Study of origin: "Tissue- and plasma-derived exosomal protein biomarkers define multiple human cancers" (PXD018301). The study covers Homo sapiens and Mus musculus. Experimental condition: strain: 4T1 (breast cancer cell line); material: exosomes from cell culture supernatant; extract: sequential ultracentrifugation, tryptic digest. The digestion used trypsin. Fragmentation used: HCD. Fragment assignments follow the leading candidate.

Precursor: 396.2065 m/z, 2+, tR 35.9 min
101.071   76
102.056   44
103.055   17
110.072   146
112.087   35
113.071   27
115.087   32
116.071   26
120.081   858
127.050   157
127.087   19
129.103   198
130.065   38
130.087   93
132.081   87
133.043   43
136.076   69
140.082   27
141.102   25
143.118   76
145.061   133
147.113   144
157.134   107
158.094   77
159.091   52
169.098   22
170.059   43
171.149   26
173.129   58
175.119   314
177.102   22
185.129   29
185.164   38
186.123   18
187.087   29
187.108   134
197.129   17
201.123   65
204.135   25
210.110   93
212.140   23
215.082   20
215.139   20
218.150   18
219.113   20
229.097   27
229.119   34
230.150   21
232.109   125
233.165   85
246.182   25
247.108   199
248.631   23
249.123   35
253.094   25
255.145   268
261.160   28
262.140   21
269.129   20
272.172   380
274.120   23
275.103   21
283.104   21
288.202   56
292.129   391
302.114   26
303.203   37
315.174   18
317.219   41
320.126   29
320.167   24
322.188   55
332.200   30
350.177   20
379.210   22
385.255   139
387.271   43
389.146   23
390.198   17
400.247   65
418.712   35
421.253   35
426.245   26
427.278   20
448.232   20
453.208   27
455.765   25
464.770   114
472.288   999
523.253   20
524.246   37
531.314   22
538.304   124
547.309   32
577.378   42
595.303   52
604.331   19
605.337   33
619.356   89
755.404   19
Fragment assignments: 175.119: y1 +R, 288.202: y2 +L, 472.288: y4 +PS, 619.356: y5 +F, 320.126: b3 +GDF, 158.094: y1-NH3, 302.114: b3-H2O, 145.061: a2, 292.129: a3, 112.087: imm R-NH3, 120.081: imm F
Peptide call: GDFPSLR
Chance of being right: 0.55
Alternatives: none in contention
Precursor neutral mass: 790.398 Da